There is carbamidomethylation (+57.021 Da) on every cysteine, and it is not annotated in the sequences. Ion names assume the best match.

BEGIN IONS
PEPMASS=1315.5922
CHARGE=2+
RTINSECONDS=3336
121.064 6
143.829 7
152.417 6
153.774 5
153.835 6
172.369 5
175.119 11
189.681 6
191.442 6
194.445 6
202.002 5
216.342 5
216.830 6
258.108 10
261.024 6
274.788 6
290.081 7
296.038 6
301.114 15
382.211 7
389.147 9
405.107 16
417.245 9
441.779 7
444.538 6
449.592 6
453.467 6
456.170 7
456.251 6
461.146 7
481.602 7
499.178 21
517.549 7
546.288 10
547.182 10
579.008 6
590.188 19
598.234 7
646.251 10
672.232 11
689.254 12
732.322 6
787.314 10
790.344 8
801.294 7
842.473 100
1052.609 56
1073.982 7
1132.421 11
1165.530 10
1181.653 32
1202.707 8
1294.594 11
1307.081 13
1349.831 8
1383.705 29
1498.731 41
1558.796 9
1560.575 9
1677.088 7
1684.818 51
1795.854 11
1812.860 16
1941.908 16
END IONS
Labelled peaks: 175.119 (y1+), 417.245 (y3+), 546.288 (y4+), 842.473 (y7+), 1052.609 (y9+), 1181.653 (y10+), 1383.705 (y12+), 1498.731 (y13+), 1684.818 (y14+), 1812.860 (y15+), 1941.908 (y16+), 1165.530 (y19++), 301.114 (b3+), 461.146 (b4+), 590.188 (b5+), 689.254 (b6+), 1795.854 (y15-NH3+), 1307.081 (precursor-NH3++), 258.108 (int(EQ)), 290.081 (int(CE)), 389.147 (int(CEV)), 405.107 (int(DCE))
Rank 1: (carb)-AADCEVEQWDSDEPIPAKELER
Match confidence: 99%
Modified residues: carbamylation on the N-terminus; Explained intensity: 62%; From protein: Glyoxylate reductase/hydroxypyruvate reductase (GRHPR, Q9UBQ7); Location: 26-47; Organism: Homo sapiens; Measured neutral mass: 2629.170 Da; Stretches of unproven order: A1-D3, S11-D12, P14-I15, P16-K18, L20-E21

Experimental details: Organism: Homo sapiens. Proteins were cut into peptides with trypsin. Peptides were fragmented with HCD.